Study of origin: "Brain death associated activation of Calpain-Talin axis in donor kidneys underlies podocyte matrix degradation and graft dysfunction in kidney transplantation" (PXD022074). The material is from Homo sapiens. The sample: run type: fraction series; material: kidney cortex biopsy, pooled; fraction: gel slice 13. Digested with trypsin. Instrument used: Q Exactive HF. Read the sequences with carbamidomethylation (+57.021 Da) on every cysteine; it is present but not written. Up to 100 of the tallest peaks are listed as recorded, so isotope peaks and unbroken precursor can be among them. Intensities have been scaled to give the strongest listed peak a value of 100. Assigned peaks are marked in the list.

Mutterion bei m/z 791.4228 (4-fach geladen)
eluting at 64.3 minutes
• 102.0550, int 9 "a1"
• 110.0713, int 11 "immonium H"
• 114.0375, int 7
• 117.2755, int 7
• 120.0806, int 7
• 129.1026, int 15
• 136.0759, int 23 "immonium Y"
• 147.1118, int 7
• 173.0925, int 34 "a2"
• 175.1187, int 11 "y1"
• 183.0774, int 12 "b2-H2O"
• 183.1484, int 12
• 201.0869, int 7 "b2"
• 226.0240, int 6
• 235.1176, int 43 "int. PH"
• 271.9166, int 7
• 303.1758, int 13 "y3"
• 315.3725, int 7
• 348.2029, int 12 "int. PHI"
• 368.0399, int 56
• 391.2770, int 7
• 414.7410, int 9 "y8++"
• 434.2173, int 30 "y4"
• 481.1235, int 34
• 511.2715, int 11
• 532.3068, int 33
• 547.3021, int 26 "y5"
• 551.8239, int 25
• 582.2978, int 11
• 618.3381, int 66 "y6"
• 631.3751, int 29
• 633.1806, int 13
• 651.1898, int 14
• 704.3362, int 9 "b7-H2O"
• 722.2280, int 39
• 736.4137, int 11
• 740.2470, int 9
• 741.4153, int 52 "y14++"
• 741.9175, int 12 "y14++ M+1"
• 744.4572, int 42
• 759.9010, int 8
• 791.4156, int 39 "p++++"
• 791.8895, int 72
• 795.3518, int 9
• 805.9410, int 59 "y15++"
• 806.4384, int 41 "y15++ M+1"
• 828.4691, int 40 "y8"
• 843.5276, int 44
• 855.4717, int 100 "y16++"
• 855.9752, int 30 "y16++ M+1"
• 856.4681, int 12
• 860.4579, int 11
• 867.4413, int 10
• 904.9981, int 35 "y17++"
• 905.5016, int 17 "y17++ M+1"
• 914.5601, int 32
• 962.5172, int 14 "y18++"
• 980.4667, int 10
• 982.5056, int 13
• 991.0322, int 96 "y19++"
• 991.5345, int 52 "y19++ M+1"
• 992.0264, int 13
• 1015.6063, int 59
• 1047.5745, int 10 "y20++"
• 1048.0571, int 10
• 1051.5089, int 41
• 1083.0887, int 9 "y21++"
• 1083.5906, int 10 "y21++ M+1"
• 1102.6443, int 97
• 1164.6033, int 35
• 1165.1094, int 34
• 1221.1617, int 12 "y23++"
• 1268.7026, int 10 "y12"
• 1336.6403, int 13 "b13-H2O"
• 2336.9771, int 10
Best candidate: EATSVPHIYAIGDVVEGRPELTPIAIMAGR, 99%
Formula: C140H228N38O43S; Precursor mass error: +2.5 ppm; Explained intensity: 51%; Protein: Thioredoxin reductase 2, mitochondrial (TXNRD2, Q9NNW7); Residues: 347-376; Measured neutral mass: 3161.662 Da; Order taken from the database: E1-A2, T3-H7, I8-Y9, G17-R18, P19-T22, P23-I24, A28-G29